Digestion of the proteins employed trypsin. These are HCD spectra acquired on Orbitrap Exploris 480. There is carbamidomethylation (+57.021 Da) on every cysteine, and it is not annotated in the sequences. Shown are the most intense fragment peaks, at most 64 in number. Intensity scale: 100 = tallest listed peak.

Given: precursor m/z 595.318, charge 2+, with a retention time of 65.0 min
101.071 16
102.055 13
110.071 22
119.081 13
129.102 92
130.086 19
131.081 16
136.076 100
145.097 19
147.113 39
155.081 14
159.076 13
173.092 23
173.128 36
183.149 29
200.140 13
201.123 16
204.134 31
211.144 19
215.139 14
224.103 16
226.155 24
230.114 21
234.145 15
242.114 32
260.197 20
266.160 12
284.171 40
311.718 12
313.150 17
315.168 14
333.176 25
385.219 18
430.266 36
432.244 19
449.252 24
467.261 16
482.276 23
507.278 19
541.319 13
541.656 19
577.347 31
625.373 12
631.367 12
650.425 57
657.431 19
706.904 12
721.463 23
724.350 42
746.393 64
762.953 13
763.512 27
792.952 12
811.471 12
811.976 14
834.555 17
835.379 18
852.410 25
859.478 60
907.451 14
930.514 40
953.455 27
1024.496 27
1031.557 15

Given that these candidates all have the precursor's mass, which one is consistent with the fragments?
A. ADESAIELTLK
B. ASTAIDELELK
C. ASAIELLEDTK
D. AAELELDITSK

Candidate B: ASTAIDELELK. Ion matches (b and y): 2 for A, 8 for B, 4 for C and 2 for D.

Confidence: 99%
Assignments: 147.113 y1 | 260.197 y2 | 631.367 y5 | 746.393 y6 | 859.478 y7 | 930.514 y8 | 1031.557 y9 | 159.076 b2 | 129.102 y1-18 | 130.086 y1-17 | 507.278 y9-18^2 | 242.114 b3-18 | 313.150 b4-18 | 131.081 a2 | 102.055 Imm-E